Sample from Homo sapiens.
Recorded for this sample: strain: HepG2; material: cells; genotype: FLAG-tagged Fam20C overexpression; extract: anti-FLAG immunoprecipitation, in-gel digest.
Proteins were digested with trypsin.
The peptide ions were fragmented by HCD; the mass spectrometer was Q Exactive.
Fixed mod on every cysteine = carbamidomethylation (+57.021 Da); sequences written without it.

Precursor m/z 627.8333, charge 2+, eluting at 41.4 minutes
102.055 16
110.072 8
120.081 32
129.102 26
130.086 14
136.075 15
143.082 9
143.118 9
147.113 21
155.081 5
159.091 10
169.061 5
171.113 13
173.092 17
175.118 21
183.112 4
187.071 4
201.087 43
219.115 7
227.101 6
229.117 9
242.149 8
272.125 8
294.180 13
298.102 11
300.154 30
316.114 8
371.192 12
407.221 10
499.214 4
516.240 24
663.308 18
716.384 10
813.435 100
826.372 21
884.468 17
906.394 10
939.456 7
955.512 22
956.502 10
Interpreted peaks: {"175.12": "y(1)+", "716.38": "y(6)+", "813.44": "y(7)+", "407.22": "y(7)++", "884.47": "y(8)+", "955.51": "y(9)+", "201.09": "b(2)+", "300.15": "b(3)+", "371.19": "b(4)+", "173.09": "a(2)+", "143.08": "int(AA)", "143.12": "int(VA-CO)", "155.08": "int(PG)", "171.11": "int(VA)", "229.12": "int(EV)", "242.15": "int(VAA)", "102.06": "E immonium", "159.09": "W immonium"}
Hits:
* AEVAAPGWAQVR | 0.99
Modifications: none
Chemical formula: C56H87N17O16
Calculated mass: 1253.6517 Da
Precursor error: +0.3 ppm
Matched intensity: 56%
Backbone bonds with an ion: 6 of 11
Protein: Extracellular serine/threonine protein kinase FAM20C (FAM20C, Q8IXL6)
Location: 53-64
Species: Homo sapiens
Observed mass: 1253.652 Da
Residues whose order the peaks leave open: A1-E2, G7-V11